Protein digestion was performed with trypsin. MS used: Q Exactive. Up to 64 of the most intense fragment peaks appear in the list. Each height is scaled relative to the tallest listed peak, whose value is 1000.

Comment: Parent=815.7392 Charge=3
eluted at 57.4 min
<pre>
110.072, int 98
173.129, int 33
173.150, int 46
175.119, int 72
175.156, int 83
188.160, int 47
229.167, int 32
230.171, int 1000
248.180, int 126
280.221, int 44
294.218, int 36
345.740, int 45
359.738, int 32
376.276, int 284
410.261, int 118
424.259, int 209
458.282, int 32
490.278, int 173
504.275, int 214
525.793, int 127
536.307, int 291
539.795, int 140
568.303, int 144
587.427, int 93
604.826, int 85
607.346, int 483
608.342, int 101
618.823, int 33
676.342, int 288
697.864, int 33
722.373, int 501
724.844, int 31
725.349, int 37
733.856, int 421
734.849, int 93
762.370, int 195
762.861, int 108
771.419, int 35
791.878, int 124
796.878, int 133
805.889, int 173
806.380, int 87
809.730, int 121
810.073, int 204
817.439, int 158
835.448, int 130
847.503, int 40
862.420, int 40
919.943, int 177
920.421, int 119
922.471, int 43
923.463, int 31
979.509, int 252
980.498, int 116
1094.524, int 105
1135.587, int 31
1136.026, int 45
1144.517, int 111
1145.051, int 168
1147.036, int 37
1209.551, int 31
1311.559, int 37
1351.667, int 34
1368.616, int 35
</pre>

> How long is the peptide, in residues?
The peptide is 16 residues long.

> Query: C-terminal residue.
Lysine, written K.

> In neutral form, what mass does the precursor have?
2444.196 Da, i.e. (m/z − 1.00728) × 3.

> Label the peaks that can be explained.
376.28 (y1 +K[TMT6plex]) | 536.31 (y2 +C[Carbamidomethyl]) | 607.35 (y3 +A) | 722.37 (y4 +D) | 835.45 (y5 +I) | 922.47 (y6 +S) | 979.51 (y7 +G) | 1094.52 (y8 +D) | 1209.55 (y9 +D) | 587.43 (b1 +[TMT6plex]-K[TMT6plex]) | 294.22 (b1++) | 359.74 (b2++ +M) | 847.50 (b3 +E) | 424.26 (b3++) | 504.28 (b4++ +C[Carbamidomethyl]) | 539.80 (b5++ +A) | 1135.59 (b6 +G) | 568.30 (b6++) | 618.82 (b7++ +T) | 1351.67 (b8 +D) | 676.34 (b8++) | 733.86 (b9++ +D) | 762.37 (b10++ +G) | 805.89 (b11++ +S) | 862.42 (b12++ +I) | 919.94 (b13++ +D) | 817.44 (y5-H2O) | 724.84 (b9-H2O++) | 725.35 (b9-NH3++) | 796.88 (b11-H2O++) | 809.73 (parent-H2O+++) | 810.07 (parent-NH3+++) | 230.17 (cleaved tag)

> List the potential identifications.
[TMT6plex]-K[TMT6plex]MEC[Carbamidomethyl]AGTDDGSIDAC[Carbamidomethyl]K[TMT6plex]
ID confidence: 99%

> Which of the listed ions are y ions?
y1, y2, y3, y4, y5, y6, y7, y8 and y9.

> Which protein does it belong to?
Acrosin (CFI, A0ABI7ZBP8), residues 587 to 602.

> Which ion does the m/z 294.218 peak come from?
The ion at m/z 294.218 is b1++, corresponding to the first residue (K), charge 2+.

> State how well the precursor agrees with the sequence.
Against the calculated m/z of 815.7391, the error is +0.1 ppm.